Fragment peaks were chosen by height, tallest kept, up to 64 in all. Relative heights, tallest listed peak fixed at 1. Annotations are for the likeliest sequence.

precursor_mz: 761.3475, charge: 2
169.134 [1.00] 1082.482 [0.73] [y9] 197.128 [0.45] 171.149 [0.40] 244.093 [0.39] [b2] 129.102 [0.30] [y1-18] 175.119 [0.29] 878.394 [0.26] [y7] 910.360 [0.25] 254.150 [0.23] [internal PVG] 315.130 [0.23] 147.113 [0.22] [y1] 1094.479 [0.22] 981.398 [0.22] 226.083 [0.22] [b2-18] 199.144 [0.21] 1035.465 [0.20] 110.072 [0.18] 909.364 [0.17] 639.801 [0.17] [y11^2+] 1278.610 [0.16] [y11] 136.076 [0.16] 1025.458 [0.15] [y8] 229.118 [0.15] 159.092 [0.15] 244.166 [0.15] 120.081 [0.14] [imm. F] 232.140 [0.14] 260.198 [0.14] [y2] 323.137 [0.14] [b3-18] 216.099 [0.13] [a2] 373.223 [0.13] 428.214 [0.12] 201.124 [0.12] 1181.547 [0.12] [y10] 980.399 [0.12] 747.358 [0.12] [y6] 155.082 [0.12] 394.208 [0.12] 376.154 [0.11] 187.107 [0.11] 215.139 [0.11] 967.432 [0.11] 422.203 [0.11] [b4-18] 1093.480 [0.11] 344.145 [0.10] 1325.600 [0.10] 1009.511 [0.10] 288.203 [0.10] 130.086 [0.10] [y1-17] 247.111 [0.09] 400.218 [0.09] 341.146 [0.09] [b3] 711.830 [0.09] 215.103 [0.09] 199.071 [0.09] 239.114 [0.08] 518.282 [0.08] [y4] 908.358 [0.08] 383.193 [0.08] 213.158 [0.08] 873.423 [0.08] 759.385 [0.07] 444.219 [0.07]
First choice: ENPVGFMNDEELK
Confidence: very high
Elemental formula: C65H100N16O24S
Precursor mass error: -0.8 ppm
Share of listed intensity explained: 36%
Backbone bonds with an ion: 9 of 12
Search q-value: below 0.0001
Species: Myxococcus xanthus
Stretches of unproven order: E1-N2, N8-D9

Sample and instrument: The sample was obtained from Myxococcus xanthus DK 1622. Experimental condition: strain: DK1622 derivative. The peptides come from proteins digested with trypsin. MS instrument: Q Exactive.